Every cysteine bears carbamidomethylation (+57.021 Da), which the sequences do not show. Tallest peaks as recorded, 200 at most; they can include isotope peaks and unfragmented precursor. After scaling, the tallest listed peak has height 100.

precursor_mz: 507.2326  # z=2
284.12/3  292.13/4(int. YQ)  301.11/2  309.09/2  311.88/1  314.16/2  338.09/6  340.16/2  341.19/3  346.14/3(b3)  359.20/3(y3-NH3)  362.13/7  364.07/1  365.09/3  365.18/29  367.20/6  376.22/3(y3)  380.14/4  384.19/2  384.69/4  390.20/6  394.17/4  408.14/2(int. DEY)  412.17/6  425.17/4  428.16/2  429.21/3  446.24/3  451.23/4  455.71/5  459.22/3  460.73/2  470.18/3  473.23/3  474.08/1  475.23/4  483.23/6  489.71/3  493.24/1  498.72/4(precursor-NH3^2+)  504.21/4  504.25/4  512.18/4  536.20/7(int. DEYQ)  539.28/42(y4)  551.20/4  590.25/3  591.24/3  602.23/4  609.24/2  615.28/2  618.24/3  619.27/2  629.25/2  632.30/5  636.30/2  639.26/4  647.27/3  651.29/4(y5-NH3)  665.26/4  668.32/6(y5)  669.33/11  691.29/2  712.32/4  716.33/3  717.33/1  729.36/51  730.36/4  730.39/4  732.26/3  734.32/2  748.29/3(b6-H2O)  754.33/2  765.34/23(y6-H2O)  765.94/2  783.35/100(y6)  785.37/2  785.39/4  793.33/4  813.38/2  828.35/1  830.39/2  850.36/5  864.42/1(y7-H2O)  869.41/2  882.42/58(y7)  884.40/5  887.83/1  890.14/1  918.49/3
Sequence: MVDEYQTK (confident)
PTMs: none
Precursor mass error: -2.9 ppm
Share of listed intensity explained: 45%
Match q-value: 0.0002
Measured neutral mass: 1012.451 Da
Order taken from the database: Q6-K8

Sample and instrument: The biological source of the sample is Flavobacterium johnsoniae. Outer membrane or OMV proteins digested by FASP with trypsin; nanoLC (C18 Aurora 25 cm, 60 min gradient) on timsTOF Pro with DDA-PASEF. Experimental condition: medium: CYE medium. Proteolysis was carried out with trypsin. The experiment used timsTOF Pro as its mass spectrometer.